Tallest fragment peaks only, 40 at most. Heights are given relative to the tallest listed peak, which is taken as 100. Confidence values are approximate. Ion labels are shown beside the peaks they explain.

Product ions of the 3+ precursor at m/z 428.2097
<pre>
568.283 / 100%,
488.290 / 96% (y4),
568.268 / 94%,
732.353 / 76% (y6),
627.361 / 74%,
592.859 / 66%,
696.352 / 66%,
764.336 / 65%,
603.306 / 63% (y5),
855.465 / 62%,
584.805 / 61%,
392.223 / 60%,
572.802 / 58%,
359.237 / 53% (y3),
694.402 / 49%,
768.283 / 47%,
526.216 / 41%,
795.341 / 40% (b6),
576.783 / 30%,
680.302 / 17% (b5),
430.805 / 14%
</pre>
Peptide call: MKQYEDELAR, highly likely, 90%
Monoisotopic mass: 1281.6023 Da
Mass error: +3.8 ppm
Backbone bonds with an ion: 4 of 9
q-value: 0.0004
Measured neutral mass: 1281.607 Da

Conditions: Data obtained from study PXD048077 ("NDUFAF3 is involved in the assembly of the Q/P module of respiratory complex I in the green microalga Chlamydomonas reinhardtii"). Sampled organism(s): Chlamydomonas reinhardtii. Experimental condition: material: purified mitochondria; extract: immunoprecipitation eluate. The peptides come from proteins digested with trypsin. Acquired on Q Exactive.